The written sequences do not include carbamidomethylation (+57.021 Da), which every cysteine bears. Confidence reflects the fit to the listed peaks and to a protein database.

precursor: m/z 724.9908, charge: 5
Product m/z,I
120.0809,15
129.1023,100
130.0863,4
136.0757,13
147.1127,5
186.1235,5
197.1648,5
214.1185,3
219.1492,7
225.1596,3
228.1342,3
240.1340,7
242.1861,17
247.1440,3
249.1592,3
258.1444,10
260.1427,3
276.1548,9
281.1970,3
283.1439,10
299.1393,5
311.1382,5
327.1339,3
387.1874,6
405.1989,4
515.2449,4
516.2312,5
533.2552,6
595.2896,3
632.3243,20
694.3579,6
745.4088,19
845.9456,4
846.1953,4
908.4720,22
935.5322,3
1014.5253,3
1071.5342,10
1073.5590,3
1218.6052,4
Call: LKTSMKFVKNVIAGIRETEEKFYYIVQEEK
Posterior probability: 0.90
Not ruled out: n/a
Modifications: none
Matched intensity: 89%
Bond coverage: 11 of 29
Residues the ladder does not order: L1-K2, T3-V8, K9-K21
Assigned peaks: 147.11 -> y(1) | 276.15 -> y(2) | 405.20 -> y(3) | 533.26 -> y(4) | 632.32 -> y(5) | 745.41 -> y(6) | 908.47 -> y(7) | 1071.53 -> y(8) | 1218.61 -> y(9) | 242.19 -> b(2) | 935.53 -> b(8) | 129.10 -> y(1)-H2O | 130.09 -> y(1)-NH3 | 258.14 -> y(2)-H2O | 387.19 -> y(3)-H2O | 515.24 -> y(4)-H2O | 516.23 -> y(4)-NH3 | 225.16 -> b(2)-NH3 | 186.12 -> int(NV-CO) | 214.12 -> int(NV) | 219.15 -> int(FV-CO) | 228.13 -> int(VQ) | 247.14 -> int(FV) | 260.14 -> int(MK) | 283.14 -> int(FY-CO) | 299.14 -> int(YY-CO) | 311.14 -> int(FY) | 327.13 -> int(YY) | 120.08 -> F immonium | 136.08 -> Y immonium

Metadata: The sample comes from Homo sapiens. Digestion of the proteins employed trypsin. Fragmentation | HCD.